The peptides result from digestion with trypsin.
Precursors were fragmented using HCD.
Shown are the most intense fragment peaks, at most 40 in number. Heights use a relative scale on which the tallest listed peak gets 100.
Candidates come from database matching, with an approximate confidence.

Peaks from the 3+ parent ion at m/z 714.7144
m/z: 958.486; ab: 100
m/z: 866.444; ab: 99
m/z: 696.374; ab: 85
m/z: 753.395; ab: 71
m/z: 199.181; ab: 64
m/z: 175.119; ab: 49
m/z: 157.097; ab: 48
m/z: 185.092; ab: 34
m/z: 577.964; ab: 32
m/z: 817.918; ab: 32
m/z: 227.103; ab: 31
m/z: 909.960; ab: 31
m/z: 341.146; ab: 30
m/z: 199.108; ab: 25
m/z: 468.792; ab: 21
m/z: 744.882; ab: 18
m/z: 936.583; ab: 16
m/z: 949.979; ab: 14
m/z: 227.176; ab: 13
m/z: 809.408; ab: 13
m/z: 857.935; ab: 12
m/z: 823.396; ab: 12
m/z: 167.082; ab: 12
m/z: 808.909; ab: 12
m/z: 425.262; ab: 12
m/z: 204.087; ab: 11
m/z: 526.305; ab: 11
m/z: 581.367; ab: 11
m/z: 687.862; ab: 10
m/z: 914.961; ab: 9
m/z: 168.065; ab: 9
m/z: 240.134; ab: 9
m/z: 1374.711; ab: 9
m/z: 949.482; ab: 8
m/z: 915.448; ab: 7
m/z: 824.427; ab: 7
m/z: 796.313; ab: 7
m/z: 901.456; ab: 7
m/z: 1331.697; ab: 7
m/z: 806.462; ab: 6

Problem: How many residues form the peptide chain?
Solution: Length: 18 residues.

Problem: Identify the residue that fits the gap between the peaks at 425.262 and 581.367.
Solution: The distance between the peaks is 156.105, which fits the residue mass of arginine (R), 156.101.

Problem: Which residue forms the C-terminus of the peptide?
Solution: Arginine, i.e. R.

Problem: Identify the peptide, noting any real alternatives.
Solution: IIPSPENPNEDILERHIR
Posterior probability: 0.99

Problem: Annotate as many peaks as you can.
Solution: {"internal PS-CO": 157.097, "internal PS-H2O": 167.082, "y1": 175.119, "internal PS": 185.092, "internal PE-CO": 199.108, "a2": 199.181, "internal PE": 227.103, "b2": 227.176, "internal PEN": 341.146, "y3": 425.262, "y7++": 468.792, "y8++": 526.305, "y4": 581.367, "y11-NH3++": 687.862, "y11++": 696.374, "y12-NH3++": 744.882, "y12++": 753.395, "y6-NH3": 806.462, "y13-H2O++": 808.909, "y13-NH3++": 809.408, "y13++": 817.918, "y14-NH3++": 857.935, "y14++": 866.444, "y15++": 909.960, "y7": 936.583, "y16-H2O++": 949.482, "y16-NH3++": 949.979, "y16++": 958.486, "y11-NH3": 1374.711}

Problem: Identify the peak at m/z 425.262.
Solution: Identity of m/z 425.262: y3 - the last 3 residues (HIR), charge 1+.

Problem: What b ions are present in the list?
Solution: b2.